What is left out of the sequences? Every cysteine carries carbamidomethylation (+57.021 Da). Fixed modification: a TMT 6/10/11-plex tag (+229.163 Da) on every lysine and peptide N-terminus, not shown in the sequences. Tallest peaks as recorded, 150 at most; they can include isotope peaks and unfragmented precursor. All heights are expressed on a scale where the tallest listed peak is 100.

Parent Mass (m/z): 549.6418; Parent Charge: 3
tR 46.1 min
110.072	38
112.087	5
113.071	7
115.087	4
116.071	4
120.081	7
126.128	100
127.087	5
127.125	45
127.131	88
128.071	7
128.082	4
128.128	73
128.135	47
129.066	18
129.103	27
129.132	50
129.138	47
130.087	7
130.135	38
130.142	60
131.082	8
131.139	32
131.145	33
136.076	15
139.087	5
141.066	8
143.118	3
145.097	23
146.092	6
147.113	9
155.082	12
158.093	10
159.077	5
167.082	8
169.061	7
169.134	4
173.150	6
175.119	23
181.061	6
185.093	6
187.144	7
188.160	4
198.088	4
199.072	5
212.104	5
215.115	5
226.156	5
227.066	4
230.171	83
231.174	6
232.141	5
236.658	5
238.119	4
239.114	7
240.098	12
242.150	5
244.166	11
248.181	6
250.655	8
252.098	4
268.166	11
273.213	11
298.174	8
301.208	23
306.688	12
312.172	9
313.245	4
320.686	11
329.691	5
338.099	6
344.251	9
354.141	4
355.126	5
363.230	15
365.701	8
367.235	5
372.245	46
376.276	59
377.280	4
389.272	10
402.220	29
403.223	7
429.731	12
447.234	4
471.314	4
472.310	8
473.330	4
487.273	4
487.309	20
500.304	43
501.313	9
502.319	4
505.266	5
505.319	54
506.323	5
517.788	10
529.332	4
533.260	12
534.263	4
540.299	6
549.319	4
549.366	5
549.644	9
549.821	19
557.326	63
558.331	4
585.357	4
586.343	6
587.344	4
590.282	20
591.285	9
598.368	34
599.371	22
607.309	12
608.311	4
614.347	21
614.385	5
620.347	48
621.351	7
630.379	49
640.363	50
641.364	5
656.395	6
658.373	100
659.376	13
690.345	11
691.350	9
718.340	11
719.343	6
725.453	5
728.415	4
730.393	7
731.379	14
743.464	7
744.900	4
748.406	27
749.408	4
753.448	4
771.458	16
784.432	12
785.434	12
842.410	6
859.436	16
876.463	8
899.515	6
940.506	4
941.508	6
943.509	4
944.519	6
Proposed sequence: AAQGTIQQDEK
Assignment confidence: very strong, 99%
Modified residues: only the fixed ones
Theoretical neutral mass: 1645.9041 Da
Mass error: -0.3 ppm
Intensity explained: 64%
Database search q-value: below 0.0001
Matched peaks:
* 126.128 = reporter
* 127.125 = reporter
* 127.131 = reporter
* 128.128 = reporter
* 128.135 = reporter
* 129.132 = reporter
* 129.138 = reporter
* 130.135 = reporter
* 130.142 = reporter
* 131.082 = int(GT-CO)
* 131.139 = reporter
* 131.145 = reporter
* 141.066 = int(GT-H2O)
* 159.077 = int(GT)
* 230.171 = tag ion
* 231.174 = tag ion 13C
* 242.150 = int(IQ)
* 273.213 = a1
* 301.208 = b1
* 344.251 = a2
* 365.701 = y4-H2O++
* 372.245 = b2
* 376.276 = y1
* 377.280 = y1 13C
* 429.731 = y5-H2O++
* 472.310 = a3
* 487.309 = y2-H2O
* 500.304 = b3
* 505.319 = y2
* 506.323 = y2 13C
* 529.332 = a4
* 540.299 = b4-NH3
* 549.644 = precursor+++
* 557.326 = b4
* 558.331 = b4 13C
* 620.347 = y3
* 621.351 = y3 13C
* 630.379 = a5
* 640.363 = b5-H2O
* 641.364 = b5-H2O 13C
* 658.373 = b5
* 659.376 = b5 13C
* 730.393 = y4-H2O
* 731.379 = y4-NH3
* 743.464 = a6
* 748.406 = y4
* 749.408 = y4 13C
* 753.448 = b6-H2O
* 771.458 = b6
* 859.436 = y5-NH3
* 876.463 = y5
* 899.515 = b7

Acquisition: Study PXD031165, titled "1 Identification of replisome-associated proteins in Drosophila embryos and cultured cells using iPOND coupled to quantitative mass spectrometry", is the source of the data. The sample derives from Drosophila melanogaster. The proteins underwent trypsin digestion. Precursors were fragmented using HCD.